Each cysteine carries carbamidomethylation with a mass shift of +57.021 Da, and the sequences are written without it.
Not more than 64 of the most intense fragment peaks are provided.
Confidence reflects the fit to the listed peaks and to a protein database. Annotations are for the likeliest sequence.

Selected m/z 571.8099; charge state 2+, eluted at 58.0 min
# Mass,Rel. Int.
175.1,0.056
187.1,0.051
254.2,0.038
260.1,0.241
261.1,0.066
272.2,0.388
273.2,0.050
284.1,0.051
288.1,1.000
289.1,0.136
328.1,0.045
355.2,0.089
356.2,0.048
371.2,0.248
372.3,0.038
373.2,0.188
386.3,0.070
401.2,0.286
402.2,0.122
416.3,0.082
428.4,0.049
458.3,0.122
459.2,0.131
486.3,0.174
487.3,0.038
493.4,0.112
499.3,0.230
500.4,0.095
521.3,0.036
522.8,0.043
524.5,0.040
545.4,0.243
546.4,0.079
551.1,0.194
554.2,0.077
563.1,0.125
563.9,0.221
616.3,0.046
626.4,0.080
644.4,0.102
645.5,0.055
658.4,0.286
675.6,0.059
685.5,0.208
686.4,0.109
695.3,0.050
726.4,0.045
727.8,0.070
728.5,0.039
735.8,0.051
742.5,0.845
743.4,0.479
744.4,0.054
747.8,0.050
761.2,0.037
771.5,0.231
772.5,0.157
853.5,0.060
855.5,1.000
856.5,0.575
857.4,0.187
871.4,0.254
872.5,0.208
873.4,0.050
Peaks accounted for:
* 175.1 = y1
* 272.2 = y2
* 371.2 = y3
* 499.3 = y4
* 685.5 = y5
* 742.5 = y6
* 855.5 = y7
* 428.4 = y7^2+
* 521.3 = y8^2+
* 288.1 = b2
* 401.2 = b3
* 458.3 = b4
* 644.4 = b5
* 871.4 = b7
* 254.2 = y2-H2O
* 626.4 = b5-H2O
* 853.5 = b7-H2O
* 260.1 = a2
* 373.2 = a3
* 616.3 = a5
* 372.3 = y3 M+1
* 500.4 = y4 M+1
* 645.5 = b5 M+1
* 686.4 = y5 M+1
* 743.4 = y6 M+1
* 856.5 = y7 M+1
Best hit: TWLGWQVPR
Chance of being right: 99%
Modified residues: none
Monoisotopic mass: 1141.6033 Da
Error: +1.7 ppm
Matched intensity: 64%
Backbone bonds with an ion: 8 of 8
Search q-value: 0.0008
Protein match: Glutamate--tRNA ligase (gltX, U1F6W5)
Location: 206-214
Measured neutral mass: 1141.605 Da

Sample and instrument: This one is from Cutibacterium granulosum DSM 20700. Enzyme used for proteolysis: trypsin. Spectra were acquired by CID fragmentation; the instrument was Orbitrap Fusion Lumos. Fragment masses are of low resolution, good to about 0.5 m/z.